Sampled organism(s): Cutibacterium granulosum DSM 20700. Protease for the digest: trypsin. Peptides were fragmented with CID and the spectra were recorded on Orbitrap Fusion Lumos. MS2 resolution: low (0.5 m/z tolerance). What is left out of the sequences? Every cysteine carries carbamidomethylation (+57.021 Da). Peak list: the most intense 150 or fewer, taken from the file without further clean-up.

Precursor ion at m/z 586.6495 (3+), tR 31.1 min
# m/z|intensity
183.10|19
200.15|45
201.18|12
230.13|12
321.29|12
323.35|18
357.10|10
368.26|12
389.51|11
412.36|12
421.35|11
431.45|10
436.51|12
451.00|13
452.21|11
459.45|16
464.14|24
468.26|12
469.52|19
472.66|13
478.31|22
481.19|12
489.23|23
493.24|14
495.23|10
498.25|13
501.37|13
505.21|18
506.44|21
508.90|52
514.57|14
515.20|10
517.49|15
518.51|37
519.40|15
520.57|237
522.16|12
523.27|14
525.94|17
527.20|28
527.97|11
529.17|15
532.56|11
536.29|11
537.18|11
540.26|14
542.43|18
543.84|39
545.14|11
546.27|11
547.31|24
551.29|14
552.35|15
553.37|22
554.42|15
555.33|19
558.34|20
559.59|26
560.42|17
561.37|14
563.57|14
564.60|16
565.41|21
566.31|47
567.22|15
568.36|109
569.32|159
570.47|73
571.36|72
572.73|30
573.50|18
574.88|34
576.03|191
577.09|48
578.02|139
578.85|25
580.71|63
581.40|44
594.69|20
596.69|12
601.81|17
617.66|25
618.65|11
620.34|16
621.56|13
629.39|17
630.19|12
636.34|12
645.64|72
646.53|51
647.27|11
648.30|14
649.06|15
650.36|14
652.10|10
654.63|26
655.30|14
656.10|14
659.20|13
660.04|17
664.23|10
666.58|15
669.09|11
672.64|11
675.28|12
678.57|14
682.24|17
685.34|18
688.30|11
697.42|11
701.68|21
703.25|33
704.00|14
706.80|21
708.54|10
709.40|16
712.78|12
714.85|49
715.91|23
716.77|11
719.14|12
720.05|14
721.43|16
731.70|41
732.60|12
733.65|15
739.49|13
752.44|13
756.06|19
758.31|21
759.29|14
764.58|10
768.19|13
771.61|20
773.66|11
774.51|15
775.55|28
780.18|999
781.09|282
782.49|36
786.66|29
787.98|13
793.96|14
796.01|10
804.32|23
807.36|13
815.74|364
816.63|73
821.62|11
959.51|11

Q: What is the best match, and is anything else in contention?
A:
1) KAPGFALLGEEGEQRR: 99%

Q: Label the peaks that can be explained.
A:
200.15	b2
520.57	y14^3+
780.18	y14^2+
815.74	y15^2+

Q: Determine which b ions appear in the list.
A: b2.

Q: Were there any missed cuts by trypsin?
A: Missed sites: 2, after K1 and R15.

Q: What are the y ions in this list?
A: y14 and y15.

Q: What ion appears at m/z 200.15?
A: It is b2 at m/z 200.15: the first 2 residues (KA), charge 1+.